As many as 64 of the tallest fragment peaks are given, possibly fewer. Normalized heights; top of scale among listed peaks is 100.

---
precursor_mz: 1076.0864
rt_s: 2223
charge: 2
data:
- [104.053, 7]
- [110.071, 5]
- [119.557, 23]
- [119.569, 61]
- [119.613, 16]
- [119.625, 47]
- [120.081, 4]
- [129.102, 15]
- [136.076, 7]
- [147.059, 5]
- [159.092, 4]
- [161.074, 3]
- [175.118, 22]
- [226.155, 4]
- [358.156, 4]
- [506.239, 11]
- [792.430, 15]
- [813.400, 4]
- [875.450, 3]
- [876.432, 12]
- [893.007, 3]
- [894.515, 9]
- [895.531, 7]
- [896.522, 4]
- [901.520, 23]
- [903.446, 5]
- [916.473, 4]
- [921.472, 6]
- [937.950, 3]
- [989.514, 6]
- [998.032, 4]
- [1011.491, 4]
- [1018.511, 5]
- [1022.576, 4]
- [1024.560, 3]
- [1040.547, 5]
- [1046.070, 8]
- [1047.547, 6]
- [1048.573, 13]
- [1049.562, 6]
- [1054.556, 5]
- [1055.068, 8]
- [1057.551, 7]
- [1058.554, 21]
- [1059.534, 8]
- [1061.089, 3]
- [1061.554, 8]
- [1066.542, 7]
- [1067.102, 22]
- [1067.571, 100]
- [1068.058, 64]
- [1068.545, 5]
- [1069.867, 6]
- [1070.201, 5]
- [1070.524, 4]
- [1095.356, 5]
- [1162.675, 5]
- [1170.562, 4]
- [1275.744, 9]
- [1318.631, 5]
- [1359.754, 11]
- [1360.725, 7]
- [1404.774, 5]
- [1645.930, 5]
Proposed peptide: GYERQIEILKEFGVNSIR (confidence 99%)
PTMs: none | Chemical formula: C96H155N27O29 | Calculated mass: 2150.1484 Da | Share of listed intensity explained: 33% | Bond coverage: 9 of 17 | Source protein: Glycoside hydrolase family 2 sugar binding (Amuc_0290, B2UMS6) | Location: 486-503 | Precursor neutral mass: 2150.158 Da | Stretches of unproven order: G1-E3, Q5-I6, F12-I17
Peak identities: 120.081 = Imm-F; 136.076 = Imm-Y; 175.118 = y1; 506.239 = b4; 792.430 = y7; 876.432 = b7; 893.007 = y15-NH3++; 901.520 = y15++; 921.472 = y8; 989.514 = b8; 1049.562 = y9; 1067.571 = precursor-NH3++; 1162.675 = y10; 1275.744 = y11; 1404.774 = y12; 1645.930 = y14

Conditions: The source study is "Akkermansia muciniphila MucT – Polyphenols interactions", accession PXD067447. Organism: Akkermansia muciniphila ATCC BAA-835. Sample details: strain: MucT (ATCC BAA-835); material: cells; medium: basal medium; treatment: vehicle control; time: 12 h. Enzymatic digestion was performed using trypsin. Fragment spectra were generated by HCD and measured on Orbitrap Exploris 480.